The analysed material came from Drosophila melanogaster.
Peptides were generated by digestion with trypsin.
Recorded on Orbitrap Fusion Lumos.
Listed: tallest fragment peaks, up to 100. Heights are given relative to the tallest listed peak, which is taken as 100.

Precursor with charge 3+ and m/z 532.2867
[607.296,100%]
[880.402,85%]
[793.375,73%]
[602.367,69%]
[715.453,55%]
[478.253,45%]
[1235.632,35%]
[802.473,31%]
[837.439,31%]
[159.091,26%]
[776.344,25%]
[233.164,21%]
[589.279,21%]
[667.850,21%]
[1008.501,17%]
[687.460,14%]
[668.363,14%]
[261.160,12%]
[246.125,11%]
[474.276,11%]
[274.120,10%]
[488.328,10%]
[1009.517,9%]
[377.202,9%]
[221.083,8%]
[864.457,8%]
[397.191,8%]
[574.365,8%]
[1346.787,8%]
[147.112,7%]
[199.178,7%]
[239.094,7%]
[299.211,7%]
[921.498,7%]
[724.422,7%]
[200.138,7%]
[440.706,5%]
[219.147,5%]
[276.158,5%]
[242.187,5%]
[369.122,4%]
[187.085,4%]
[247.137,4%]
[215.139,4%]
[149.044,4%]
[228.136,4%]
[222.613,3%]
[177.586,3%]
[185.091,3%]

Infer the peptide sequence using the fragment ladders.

For the precursor at m/z 532.2867 in charge state 3+, the neutral mass is 1593.838 Da.

The y ions, taken from the C-terminus, build up from water plus a proton (19.018):
y1 147.112: +128.094 = K
y2 276.158: +129.046 = E
y3 377.202: +101.044 = T
y4 478.253: +101.051 = T
y5 607.296: +129.043 = E
y6 793.375: +186.079 = W
y7 880.402: +87.027 = S
What is left from the last y ion to MH+: 714.44 = an open gap

b ladder (N-terminus first), start = proton (1.007):
b2 242.187: +241.180 = a gap consistent with K + L/I
b4 488.328: +246.141 = a gap consistent with F + V
b? 602.367: +114.039 = perhaps N, or G + G
b? 715.453: +113.086 = L/I
b? 802.473: +87.020 = S

Reading, N- to C-terminus: {241.180}{246.141}{114.039}LSWETTEK (unresolved stretches are given as masses). Each L may be isoleucine.

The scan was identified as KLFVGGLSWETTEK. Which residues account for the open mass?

241.180 Da is KL, whose residues add up to 241.179.
246.141 Da is FV, whose residues add up to 246.137.
114.039 Da is GG, whose residues add up to 114.043.
The whole peptide comes to 1593.840 Da, against 1593.838 measured.

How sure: 0.99
Ions assigned:
mz,ion
147.112,y(1)+
276.158,y(2)+
377.202,y(3)+
478.253,y(4)+
607.296,y(5)+
793.375,y(6)+
397.191,y(6)++
880.402,y(7)+
440.706,y(7)++
242.187,b(2)+
488.328,b(4)+
602.367,b(6)+
715.453,b(7)+
802.473,b(8)+
589.279,y(5)-H2O+
776.344,y(6)-NH3+
687.460,a(7)+
228.136,internal-GGL
233.164,internal-LF-CO
246.125,internal-SW-CO
261.160,internal-LF
274.120,internal-SW
159.091,imm. W